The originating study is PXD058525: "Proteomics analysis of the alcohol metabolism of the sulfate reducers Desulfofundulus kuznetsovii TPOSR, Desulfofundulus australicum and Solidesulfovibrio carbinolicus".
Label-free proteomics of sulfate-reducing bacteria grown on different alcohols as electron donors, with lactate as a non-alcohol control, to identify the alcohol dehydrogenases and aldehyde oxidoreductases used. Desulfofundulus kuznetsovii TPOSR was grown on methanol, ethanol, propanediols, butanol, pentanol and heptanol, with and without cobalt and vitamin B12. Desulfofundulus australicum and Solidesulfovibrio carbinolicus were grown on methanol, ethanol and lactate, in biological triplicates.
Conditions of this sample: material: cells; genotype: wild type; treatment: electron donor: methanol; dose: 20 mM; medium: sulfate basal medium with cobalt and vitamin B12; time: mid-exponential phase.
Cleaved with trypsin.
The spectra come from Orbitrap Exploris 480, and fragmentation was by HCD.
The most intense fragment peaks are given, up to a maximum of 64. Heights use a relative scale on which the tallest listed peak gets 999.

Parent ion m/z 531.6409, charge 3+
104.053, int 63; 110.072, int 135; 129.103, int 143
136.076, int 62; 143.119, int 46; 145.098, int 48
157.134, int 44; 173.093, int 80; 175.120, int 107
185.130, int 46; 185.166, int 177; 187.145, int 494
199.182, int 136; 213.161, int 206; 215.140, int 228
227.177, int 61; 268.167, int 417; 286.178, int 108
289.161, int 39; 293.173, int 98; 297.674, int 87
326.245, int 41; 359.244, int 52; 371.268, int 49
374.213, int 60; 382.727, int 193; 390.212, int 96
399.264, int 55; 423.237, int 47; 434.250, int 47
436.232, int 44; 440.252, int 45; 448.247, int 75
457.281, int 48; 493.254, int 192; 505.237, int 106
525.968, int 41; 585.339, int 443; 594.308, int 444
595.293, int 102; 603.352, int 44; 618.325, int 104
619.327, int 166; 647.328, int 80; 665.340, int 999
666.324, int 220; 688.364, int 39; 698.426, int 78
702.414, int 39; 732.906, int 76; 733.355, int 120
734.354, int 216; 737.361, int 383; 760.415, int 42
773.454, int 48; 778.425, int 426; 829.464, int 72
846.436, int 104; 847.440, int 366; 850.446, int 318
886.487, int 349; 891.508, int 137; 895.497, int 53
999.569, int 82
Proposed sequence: KGSIAHIGMLPEALR
Conf.: 0.99
Formula: C70H121N21O19S | Monoisotopic mass: 1591.8868 Da | Cleavages seen: 9 of 14 | From protein: Ribonucleoside-diphosphate reductase (C3Y92_19175, A0A4P6HQG1) | Position in protein: 845-859
Interpreted peaks: [(104.053, "imm. M"), (110.072, "imm. H"), (175.120, "y1"), (289.161, "b6-NH3^2+"), (293.173, "y5^2+"), (297.674, "b6^2+"), (359.244, "y3"), (374.213, "b8-NH3^2+"), (382.727, "b8^2+"), (440.252, "b5-NH3"), (448.247, "b9^2+"), (457.281, "b5"), (525.968, "precursor-NH3^3+"), (585.339, "y5"), (698.426, "y6"), (732.906, "y14^2+"), (829.464, "y7"), (886.487, "y8"), (999.569, "y9")]
Probably co-isolated: ATLIATGGFGR (2+, m/z 532.30): b2 173.093, b3 286.178, b4 399.264, y4 436.232, y5 493.254, y6 594.308, y7 665.340, y8 778.425, y9 891.508